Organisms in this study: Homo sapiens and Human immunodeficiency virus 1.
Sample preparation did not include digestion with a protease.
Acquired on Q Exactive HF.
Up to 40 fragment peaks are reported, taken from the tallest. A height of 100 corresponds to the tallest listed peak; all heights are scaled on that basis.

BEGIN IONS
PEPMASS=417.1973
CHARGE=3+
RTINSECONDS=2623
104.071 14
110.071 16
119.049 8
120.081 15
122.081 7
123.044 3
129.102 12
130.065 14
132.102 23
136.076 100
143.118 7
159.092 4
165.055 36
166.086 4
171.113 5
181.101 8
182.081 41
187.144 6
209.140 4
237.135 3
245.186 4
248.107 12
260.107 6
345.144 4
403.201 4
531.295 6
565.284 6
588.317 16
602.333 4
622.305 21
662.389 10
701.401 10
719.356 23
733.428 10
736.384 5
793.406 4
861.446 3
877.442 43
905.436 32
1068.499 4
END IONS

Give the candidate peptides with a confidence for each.
HVRGDGPWYY
Posterior probability: 0.99
Other possibilities: none

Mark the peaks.
imm. H 110.071; imm. Y 136.076; imm. W 159.092; y1 182.081; a2 209.140; b2 237.135; y2 345.144; b5 565.284; b6 622.305; b7 719.356; a8 877.442; b8 905.436; b9 1068.499

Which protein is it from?
NADH dehydrogenase [ubiquinone] 1 beta subcomplex subunit 5, mitochondrial (NDUFB5, O43674, Homo sapiens), residues 161 to 170.